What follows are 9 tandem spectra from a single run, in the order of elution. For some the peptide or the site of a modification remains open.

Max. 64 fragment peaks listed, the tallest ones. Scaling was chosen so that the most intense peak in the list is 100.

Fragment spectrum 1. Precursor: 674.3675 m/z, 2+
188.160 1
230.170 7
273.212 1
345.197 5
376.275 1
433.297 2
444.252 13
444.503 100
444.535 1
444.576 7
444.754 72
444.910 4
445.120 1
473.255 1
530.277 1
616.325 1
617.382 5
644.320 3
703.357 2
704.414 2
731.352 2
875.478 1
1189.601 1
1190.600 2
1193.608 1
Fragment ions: 376.275 y1 +K[TMT6plex], 433.297 y2 +G, 617.382 y4 +PS, 704.414 y5 +S, 875.478 y7 +GN, 345.197 b1 +[TMT6plex]-D, 473.255 b2 +Q, 530.277 b3 +G, 644.320 b4 +N, 731.352 b5 +S, 616.325 a4, 703.357 a5, 230.170 cleaved tag
Best candidate: [TMT6plex]-DQGNSPSGK[TMT6plex]
Chance of being right: 0.90

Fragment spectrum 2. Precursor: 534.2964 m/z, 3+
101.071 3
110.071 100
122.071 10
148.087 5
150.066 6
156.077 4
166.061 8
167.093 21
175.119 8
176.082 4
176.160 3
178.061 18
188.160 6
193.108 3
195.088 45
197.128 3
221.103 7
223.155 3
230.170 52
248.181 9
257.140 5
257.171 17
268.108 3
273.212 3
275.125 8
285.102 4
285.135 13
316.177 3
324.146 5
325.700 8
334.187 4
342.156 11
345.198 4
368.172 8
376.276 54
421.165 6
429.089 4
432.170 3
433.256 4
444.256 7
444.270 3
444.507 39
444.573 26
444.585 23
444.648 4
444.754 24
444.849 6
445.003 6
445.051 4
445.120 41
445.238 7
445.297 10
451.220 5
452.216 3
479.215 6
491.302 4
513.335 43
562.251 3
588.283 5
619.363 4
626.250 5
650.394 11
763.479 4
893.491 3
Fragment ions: 376.276 y1 +K[TMT6plex], 513.335 y2 +H, 257.171 y2++, 650.394 y3 +H, 325.700 y3++, 763.479 y4 +I, 195.088 b2 +GH, 342.156 b3 +F, 479.215 b4 +H, 626.250 b5 +M[Oxidation], 324.146 b3-H2O, 562.251 b5-CH4SO, 167.093 a2, 451.220 a4, 257.140 HF-CO internal, 275.125 HH internal, 285.102 HM[Oxidation] internal, 285.135 HF internal, 432.170 FHM[Oxidation] internal, 110.071 imm. H, 230.170 cleaved tag
Best candidate: GHFHM[Oxidation]IVIHHK[TMT6plex]
Chance of being right: 0.98

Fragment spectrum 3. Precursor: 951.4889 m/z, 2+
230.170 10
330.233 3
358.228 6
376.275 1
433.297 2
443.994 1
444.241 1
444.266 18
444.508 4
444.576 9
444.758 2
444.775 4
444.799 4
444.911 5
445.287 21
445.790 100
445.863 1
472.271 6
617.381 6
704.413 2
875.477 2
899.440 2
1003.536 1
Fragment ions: 376.275 y1 +K[TMT6plex], 433.297 y2 +G, 617.381 y4 +PS, 704.413 y5 +S, 875.477 y7 +GN, 1003.536 y8 +Q, 358.228 b1 +[TMT6plex]-Q, 472.271 b2 +N, 899.440 b6, 330.233 a1, 230.170 cleaved tag
Best candidate: [TMT6plex]-QNPSQDQGNSPSGK[TMT6plex]
Chance of being right: 0.90

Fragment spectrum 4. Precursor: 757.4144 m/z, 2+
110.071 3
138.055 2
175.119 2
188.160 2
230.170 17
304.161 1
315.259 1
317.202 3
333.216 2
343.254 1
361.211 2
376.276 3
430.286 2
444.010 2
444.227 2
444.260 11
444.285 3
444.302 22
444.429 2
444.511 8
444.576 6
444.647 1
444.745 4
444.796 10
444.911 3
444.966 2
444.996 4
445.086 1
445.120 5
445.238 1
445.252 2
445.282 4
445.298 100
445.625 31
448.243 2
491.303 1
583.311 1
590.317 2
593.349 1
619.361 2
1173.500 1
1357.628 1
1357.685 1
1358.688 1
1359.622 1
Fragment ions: 376.276 y1 +K[TMT6plex], 491.303 y2 +D, 619.361 y3 +Q, 317.202 b1 +[TMT6plex]-S, 430.286 b2 +L, 590.317 b3 +C[Carbamidomethyl], 110.071 imm. H, 230.170 cleaved tag
Best candidate: [TMT6plex]-SLC[Carbamidomethyl]PAHQDK[TMT6plex]
Chance of being right: 0.70

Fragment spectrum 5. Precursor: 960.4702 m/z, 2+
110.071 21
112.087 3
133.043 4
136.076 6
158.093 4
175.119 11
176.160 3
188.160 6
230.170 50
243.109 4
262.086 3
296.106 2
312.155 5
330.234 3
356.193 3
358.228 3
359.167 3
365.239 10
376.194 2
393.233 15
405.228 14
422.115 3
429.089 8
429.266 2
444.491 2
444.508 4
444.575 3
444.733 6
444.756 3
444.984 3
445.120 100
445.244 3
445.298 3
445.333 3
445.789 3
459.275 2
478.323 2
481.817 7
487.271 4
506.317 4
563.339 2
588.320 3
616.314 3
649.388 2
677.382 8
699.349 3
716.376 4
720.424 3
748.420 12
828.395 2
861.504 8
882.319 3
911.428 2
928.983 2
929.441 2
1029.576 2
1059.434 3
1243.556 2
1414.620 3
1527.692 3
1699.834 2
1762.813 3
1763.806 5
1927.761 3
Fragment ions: 175.119 y1 +R, 376.194 y4 +GGS, 1059.434 y9, 1243.556 y11 +AL, 1414.620 y13 +GN, 1527.692 y14 +L, 393.233 b1 +[TMT6plex]-Y, 506.317 b2 +L, 563.339 b3 +G, 677.382 b4 +N, 748.420 b5 +A, 861.504 b6 +L, 158.093 y1-NH3, 359.167 y4-NH3, 365.239 a1, 478.323 a2, 649.388 a4, 720.424 a5, 243.109 GNA internal, 356.193 LGNA internal, 422.115 C[Carbamidomethyl]TC[Carbamidomethyl] internal, 112.087 imm. R-NH3, 133.043 imm. C(cam), 136.076 imm. Y, 230.170 cleaved tag
Best candidate: [TMT6plex]-YLGNALVC[Carbamidomethyl]TC[Carbamidomethyl]YGGSR
Chance of being right: 0.99

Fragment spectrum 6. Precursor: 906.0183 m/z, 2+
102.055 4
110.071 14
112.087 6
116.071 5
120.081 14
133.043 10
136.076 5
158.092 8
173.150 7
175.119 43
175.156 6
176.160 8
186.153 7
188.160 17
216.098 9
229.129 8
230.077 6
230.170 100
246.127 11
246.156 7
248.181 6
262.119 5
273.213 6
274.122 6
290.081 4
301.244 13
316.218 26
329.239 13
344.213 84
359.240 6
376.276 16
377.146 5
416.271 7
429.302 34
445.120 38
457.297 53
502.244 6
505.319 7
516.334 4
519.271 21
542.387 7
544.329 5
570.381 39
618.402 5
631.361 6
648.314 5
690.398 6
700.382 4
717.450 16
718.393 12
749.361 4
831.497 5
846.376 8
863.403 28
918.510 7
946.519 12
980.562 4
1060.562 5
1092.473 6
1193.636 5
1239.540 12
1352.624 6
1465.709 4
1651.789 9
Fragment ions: 376.276 y1 +K[TMT6plex], 505.319 y2 +E, 618.402 y3 +I, 980.562 y6 +SFQ, 329.239 b1 +[TMT6plex]-V, 416.271 b2 +S, 544.329 b3 +Q, 631.361 b4 +S, 718.393 b5 +S, 918.510 b7 +IS, 1193.636 b9 +FQ, 700.382 b5-H2O, 301.244 a1, 516.334 a3, 690.398 a5, 102.055 imm. E, 120.081 imm. F, 230.170 cleaved tag
Best candidate: [TMT6plex]-VSQSSISFQIEK[TMT6plex]
Chance of being right: 0.90

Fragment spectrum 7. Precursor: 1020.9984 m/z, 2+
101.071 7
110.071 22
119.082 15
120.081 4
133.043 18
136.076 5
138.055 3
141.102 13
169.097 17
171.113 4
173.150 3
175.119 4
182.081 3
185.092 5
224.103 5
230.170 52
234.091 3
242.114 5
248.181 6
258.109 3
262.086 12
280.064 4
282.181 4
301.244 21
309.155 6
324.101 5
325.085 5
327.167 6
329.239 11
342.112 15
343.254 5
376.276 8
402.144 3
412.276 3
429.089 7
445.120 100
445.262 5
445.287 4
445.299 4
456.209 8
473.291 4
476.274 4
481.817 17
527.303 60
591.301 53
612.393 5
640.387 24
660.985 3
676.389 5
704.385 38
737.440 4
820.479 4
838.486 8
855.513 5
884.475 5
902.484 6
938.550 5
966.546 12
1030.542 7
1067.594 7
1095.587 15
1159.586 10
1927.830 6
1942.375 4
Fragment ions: 182.081 y1 +Y, 342.112 y2 +C[Carbamidomethyl], 329.239 b1 +[TMT6plex]-V, 476.274 b2 +M[Oxidation], 591.301 b3 +D, 704.385 b4 +L, 902.484 b6 +PT, 1030.542 b7 +Q, 1159.586 b8 +E, 324.101 y2-H2O, 412.276 b2-CH4SO, 527.303 b3-CH4SO, 640.387 b4-CH4SO, 737.440 b5-CH4SO, 838.486 b6-CH4SO, 884.475 b6-H2O, 966.546 b7-CH4SO, 1095.587 b8-CH4SO, 301.244 a1, 676.389 a4, 282.181 PAL internal, 309.155 PTQ-H2O internal, 327.167 PTQ internal, 456.209 PTQE internal, 101.071 imm. Q, 133.043 imm. C(cam), 136.076 imm. Y, 230.170 cleaved tag
Best candidate: [TMT6plex]-VM[Oxidation]DLPTQEPALGTTC[Carbamidomethyl]Y
Chance of being right: 0.99

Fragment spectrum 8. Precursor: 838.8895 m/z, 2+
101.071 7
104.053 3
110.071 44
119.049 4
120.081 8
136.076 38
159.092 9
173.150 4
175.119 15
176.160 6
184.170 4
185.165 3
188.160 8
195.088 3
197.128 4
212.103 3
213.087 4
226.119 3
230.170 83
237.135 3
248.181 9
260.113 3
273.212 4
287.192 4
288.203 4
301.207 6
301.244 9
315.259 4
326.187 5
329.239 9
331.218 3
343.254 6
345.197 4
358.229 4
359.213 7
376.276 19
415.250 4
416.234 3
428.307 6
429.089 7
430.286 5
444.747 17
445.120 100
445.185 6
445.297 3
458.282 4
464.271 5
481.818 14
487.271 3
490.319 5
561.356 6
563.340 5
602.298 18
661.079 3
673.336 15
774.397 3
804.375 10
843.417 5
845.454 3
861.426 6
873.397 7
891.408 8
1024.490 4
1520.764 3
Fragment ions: 873.397 y8, 287.192 b1 +[TMT6plex]-G, 416.234 b2 +E, 487.271 b3 +A, 602.298 b4 +D, 673.336 b5 +A, 804.375 b6 +M, 891.408 b7 +S, 104.053 imm. M, 136.076 imm. Y, 230.170 cleaved tag
Best candidate: [TMT6plex]-GEADAMSLDGGYVY
Chance of being right: 0.75

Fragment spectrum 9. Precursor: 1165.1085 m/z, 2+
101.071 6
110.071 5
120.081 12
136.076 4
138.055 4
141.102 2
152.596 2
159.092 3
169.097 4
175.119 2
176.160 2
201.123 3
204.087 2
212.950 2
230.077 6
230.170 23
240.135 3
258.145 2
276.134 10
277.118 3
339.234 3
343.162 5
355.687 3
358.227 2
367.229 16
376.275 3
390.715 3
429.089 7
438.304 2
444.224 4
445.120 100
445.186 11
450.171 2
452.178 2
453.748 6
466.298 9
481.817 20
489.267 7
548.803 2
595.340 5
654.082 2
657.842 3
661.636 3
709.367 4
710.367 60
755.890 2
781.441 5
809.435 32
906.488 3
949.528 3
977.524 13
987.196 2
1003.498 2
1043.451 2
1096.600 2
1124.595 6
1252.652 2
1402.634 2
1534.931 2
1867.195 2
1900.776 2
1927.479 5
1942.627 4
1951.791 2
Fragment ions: 367.229 b1 +[TMT6plex]-H, 466.298 b2 +V, 595.340 b3 +E, 710.367 b4 +D, 809.435 b5 +V, 906.488 b6 +P, 977.524 b7 +A, 1124.595 b8 +F, 1252.652 b9 +Q, 276.134 y2-H2O, 277.118 y2-NH3, 339.234 a1, 438.304 a2, 781.441 a5, 949.528 a7, 1096.600 a8, 240.135 LGS-H2O internal, 258.145 LGS internal, 343.162 LND internal, 444.224 PAFQ internal, 101.071 imm. Q, 110.071 imm. H, 120.081 imm. F, 230.170 cleaved tag
Best candidate: [TMT6plex]-HVEDVPAFQALGSLNDLQF
Chance of being right: 0.99

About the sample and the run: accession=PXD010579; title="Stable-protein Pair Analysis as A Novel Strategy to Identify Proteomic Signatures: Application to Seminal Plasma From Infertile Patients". Sample source (organism): Homo sapiens. Cell-free seminal plasma; reduction with TCEP, alkylation with IAA, acetone precipitation, trypsin digestion; TMT 10-plex labelling, C18 clean-up; nano-LC C18 320 min gradient on LTQ-Orbitrap Velos, positive mode, top-50 HCD MS2. Digestion was done with trypsin. Tandem mass spectra were obtained on LTQ Orbitrap Velos by means of HCD fragmentation.